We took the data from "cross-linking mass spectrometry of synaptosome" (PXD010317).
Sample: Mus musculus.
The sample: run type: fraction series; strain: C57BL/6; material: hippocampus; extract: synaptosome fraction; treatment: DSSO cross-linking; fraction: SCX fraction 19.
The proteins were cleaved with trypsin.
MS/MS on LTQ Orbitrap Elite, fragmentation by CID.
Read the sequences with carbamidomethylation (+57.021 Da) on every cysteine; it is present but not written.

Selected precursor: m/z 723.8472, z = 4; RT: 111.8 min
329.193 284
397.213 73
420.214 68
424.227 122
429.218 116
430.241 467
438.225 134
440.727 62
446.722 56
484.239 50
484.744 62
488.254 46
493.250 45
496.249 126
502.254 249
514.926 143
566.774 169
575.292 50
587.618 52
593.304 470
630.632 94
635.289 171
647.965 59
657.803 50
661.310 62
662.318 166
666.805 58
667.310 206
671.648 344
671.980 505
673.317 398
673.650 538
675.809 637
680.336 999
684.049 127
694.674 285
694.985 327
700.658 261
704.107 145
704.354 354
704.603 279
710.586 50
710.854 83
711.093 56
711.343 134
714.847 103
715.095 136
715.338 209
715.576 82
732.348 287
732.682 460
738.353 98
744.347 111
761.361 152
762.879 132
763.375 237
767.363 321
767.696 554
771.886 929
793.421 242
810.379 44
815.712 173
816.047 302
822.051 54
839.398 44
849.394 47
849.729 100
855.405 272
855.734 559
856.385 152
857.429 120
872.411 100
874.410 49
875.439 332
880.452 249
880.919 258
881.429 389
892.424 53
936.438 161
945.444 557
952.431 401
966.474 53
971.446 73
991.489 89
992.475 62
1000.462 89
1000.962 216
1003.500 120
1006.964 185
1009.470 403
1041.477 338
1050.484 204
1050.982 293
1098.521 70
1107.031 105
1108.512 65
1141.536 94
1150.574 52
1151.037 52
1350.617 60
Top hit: AAHFFSTLQEW(diox)PQTHQASISYTGPR
Probability correct: 90%
Formula: C130H186N36O40 | Theoretical neutral mass: 2891.3627 Da | Share of listed intensity explained: 72% | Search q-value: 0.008 | Precursor neutral mass: 2891.360 Da | Order not shown by the fragments: A1-S6, T7-L8, P12-Q16, P24-R25
Fragment matches: 329.19 is y3+, 397.21 is y7++, 429.22 is b8-H2O++, 430.24 is y4+, 438.23 is b8++, 440.73 is y8++, 493.25 is b9-H2O++, 502.25 is b9++, 514.93 is y14+++, 566.77 is b10++, 575.29 is y5-H2O+, 587.62 is y15+++, 593.30 is y5+, 630.63 is y16+++, 647.97 is b16+++, 661.31 is b6+, 666.81 is b11-H2O++, 671.65 is b17+++, 671.98 is b17+++ iso1, 673.32 is y17+++, 673.65 is y17+++ iso1, 675.81 is b11++, 680.34 is y6+, 700.66 is b18+++, 714.85 is y13-NH3++, 715.34 is b12-H2O++, 738.35 is b19+++, 744.35 is b7-H2O+, 762.88 is y14-H2O++, 763.38 is y14-NH3++, 767.36 is b20+++, 767.70 is b20+++ iso1, 771.89 is y14++, 793.42 is y7+, 855.41 is b22+++, 855.73 is b22+++ iso1, 857.43 is b8-H2O+, 872.41 is y15-NH3++, 874.41 is b23+++, 875.44 is b8+, 880.45 is y8+, 880.92 is y15++, 881.43 is y15++ iso1, 936.44 is y16-H2O++, 945.44 is y16++, 971.45 is b16++, 1000.46 is y17-H2O++, 1000.96 is y17-NH3++, 1003.50 is b9+, 1006.96 is b17++, 1009.47 is y17++, 1041.48 is b18-H2O++, 1050.48 is b18++, 1050.98 is b18++ iso1, 1098.52 is b19-NH3++, 1107.03 is b19++, 1141.54 is b20-H2O++, 1151.04 is y20-H2O++, 1350.62 is b11+